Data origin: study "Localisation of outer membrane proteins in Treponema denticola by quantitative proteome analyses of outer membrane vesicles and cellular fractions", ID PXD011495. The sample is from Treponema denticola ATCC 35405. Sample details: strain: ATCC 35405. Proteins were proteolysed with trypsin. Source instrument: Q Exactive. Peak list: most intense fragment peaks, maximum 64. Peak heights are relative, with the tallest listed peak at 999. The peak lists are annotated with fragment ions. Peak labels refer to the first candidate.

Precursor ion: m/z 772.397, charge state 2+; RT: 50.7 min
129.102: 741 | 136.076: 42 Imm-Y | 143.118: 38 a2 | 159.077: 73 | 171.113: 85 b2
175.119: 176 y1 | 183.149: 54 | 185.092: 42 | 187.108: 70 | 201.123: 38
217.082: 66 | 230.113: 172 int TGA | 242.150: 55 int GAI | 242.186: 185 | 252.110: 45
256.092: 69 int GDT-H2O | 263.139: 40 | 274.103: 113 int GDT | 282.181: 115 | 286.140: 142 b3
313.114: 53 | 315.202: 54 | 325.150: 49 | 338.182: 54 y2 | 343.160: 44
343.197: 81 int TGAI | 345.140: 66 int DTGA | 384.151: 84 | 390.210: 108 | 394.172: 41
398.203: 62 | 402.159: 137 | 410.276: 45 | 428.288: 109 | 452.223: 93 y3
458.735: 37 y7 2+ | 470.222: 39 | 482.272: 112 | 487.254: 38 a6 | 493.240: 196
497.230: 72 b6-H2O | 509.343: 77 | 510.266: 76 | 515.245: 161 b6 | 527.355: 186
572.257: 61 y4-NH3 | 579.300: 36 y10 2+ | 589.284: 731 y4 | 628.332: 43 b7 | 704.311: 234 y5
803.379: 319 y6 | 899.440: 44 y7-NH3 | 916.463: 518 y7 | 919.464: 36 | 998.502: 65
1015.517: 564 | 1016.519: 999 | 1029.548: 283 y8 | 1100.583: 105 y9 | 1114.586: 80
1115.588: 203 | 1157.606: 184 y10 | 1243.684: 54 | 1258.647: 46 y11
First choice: LGDTGAILVDHNYR (almost certain)
Bond coverage: 12 of 13
Source protein: Coenzyme A disulfide reductase, putative (TDE_0153, Q73RD6)
Location: 258-271
Neutral mass: 1542.779 Da
Residues whose order the peaks leave open: L1-G2
Likely also present: VSLKVPSNVVEGSAR (2+), giving 187.108 b2; 390.210 y4; 428.288 b4; 527.355 b5; 1015.517 y10; 1114.586 y11